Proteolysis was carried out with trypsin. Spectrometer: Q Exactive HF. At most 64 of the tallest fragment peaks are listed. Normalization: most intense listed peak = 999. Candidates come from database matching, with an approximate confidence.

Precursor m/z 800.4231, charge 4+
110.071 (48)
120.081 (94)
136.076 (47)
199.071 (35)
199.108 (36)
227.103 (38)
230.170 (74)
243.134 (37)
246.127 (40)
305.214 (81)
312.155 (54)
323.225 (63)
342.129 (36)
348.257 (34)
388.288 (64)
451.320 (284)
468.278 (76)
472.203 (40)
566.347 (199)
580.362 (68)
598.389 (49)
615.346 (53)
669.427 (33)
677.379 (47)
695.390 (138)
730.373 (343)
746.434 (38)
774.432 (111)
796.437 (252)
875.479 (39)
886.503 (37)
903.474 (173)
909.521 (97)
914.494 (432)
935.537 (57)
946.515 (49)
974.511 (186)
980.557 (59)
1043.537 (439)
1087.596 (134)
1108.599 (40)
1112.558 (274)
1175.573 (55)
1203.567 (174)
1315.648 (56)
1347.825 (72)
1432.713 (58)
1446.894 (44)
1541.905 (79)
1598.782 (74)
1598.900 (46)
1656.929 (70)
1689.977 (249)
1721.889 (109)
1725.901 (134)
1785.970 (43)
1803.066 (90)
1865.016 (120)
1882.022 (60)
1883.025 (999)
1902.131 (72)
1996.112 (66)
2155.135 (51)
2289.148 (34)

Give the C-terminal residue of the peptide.
The residue is lysine (K).

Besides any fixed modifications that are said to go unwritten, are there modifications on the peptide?
Yes. Present: a TMTpro tag on the N-terminus, carbamidomethylation on C7, a TMTpro tag on K12 and a TMTpro tag on K19.

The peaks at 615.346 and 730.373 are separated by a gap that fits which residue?
The gap comes to 115.027. The residue that fits is aspartate (D), residue mass 115.027.

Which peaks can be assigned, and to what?
1883.025 [y11+], 1043.537 [b6+], 914.494 [b5+], 730.373 [b3+], 451.320 [y1+], 796.437 [y4+], 566.347 [y2+], 974.511 [internal PEDK[TMTpro]EA], 1203.567 [b7+], 903.474 [internal PEDK[TMTpro]E], 695.390 [y3+], 1865.016 [y11-H2O+], 774.432 [internal PEDK[TMTpro]], 909.521 [y5+], 120.081 [imm(F)], 305.214 [intact tag], 1541.905 [y8+], 468.278 [b1+], 1656.929 [y9+], 1996.112 [y12+], 980.557 [y6+], 1175.573 [a7+], 615.346 [b2+], 677.379 [y3-H2O+], 136.076 [imm(Y)], 1785.970 [y10+], 227.103 [internal PE], 886.503 [a5+], 243.134 [internal LE], 199.108 [internal PE-CO], 342.129 [internal PED]

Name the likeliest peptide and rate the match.
1. [TMTpro]-YFDALEC[Carbamidomethyl]LPEDK[TMTpro]EALTEDK[TMTpro]: confident

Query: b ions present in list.
b1, b2, b3, b5, b6 and b7.

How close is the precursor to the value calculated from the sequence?
Calculated m/z: 800.4229; error: +0.3 ppm.

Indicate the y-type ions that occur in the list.
y1, y2, y3, y4, y5, y6, y8, y9, y10, y11 and y12.

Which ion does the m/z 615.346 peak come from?
Identity of m/z 615.346: b2+ - the first 2 residues (YF), charge 1+.